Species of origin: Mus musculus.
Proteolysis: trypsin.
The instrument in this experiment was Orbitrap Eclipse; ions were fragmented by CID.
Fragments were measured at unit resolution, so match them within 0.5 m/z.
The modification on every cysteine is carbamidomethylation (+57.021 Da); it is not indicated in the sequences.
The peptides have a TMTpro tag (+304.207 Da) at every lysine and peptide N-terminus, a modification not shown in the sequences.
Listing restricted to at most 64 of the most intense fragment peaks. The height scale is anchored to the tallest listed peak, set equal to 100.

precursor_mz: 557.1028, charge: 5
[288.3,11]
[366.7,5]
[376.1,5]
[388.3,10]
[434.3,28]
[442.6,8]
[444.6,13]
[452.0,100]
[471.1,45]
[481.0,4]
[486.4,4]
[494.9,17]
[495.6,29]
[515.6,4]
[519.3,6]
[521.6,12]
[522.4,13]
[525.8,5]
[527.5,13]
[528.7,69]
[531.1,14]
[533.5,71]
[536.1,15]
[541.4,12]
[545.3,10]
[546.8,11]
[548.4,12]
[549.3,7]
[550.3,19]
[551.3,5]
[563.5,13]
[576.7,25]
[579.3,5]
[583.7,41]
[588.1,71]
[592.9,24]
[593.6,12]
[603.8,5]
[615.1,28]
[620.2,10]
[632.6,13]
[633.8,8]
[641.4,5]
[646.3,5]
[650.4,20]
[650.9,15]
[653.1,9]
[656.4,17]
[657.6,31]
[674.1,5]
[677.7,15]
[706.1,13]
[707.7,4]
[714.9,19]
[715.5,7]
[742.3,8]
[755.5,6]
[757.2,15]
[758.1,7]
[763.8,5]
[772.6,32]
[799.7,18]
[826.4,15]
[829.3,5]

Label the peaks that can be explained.
471.1 [y3++ +GKK], 528.7 [y4++ +D], 772.6 [y8++], 563.5 [b7++], 620.2 [b8++ +L], 677.7 [b9++ +D], 452.0 [b9+++], 799.7 [b11++ +ED], 533.5 [b11+++], 434.3 [b1 or y1-NH3], 494.9 [b6++ or b10+++]

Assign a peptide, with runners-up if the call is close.
EARPETHLDEDEDGKK, probability 0.99

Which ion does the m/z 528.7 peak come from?
The peak at m/z 528.7 is y4++: the last 4 residues (DGKK), charge 2+.